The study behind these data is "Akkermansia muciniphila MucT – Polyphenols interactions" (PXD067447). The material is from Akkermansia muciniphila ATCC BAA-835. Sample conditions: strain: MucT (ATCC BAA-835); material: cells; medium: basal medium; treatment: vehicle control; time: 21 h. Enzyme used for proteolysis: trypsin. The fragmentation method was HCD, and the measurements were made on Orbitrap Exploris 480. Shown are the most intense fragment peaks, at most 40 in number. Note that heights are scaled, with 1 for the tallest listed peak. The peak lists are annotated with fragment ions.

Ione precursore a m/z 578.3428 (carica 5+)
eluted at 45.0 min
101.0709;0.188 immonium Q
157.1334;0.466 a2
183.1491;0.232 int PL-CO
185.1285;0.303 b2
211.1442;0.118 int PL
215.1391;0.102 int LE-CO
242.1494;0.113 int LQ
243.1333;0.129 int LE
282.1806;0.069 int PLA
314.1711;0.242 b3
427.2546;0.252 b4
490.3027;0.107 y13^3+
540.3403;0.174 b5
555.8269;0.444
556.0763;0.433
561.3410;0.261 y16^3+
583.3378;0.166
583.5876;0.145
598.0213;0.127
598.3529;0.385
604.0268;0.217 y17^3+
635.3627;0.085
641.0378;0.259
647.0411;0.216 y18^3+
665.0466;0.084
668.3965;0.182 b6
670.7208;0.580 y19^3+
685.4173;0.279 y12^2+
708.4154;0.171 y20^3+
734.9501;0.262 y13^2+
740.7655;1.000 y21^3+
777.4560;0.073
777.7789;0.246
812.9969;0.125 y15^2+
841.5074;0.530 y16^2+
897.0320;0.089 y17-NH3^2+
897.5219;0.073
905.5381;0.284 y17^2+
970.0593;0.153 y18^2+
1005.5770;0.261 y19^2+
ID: ALELLQPLAEQGGVVGKEAKELIGRLR
Confidence: 99%
Cleavages seen: 13 of 26; Protein's organism: Akkermansia muciniphila